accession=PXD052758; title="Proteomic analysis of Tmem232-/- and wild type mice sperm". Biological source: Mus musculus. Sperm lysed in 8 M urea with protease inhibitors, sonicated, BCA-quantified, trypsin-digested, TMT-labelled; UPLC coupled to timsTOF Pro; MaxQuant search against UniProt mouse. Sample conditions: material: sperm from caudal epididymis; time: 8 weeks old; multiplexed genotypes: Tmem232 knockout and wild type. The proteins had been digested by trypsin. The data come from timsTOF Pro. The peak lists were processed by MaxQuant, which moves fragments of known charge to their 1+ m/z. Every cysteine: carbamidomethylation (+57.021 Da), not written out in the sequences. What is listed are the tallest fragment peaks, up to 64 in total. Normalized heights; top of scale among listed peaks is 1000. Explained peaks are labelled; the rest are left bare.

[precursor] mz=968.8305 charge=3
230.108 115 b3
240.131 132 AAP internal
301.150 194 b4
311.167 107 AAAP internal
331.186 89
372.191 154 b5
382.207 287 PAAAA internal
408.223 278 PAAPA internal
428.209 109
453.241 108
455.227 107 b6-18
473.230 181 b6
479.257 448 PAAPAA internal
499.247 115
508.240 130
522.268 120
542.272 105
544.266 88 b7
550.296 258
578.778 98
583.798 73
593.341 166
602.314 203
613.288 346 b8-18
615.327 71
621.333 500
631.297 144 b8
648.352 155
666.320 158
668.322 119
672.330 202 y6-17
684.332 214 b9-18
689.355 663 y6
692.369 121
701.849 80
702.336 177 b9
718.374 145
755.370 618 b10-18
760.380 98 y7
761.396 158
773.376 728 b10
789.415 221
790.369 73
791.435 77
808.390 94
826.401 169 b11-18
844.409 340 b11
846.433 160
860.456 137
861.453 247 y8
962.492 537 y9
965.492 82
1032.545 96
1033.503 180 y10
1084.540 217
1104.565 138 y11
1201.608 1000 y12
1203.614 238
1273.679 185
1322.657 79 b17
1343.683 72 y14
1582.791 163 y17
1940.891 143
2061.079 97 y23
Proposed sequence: SAAAATASAAAPAAPAAPAAAAPAATTAPTSTQR
P(correct): 0.90
Monoisotopic mass: 2903.4737 Da; Precursor error: -1.4 ppm; Matched intensity: 63%; Backbone bonds with an ion: 18 of 33; Species: Mus musculus; Measured neutral mass: 2903.470 Da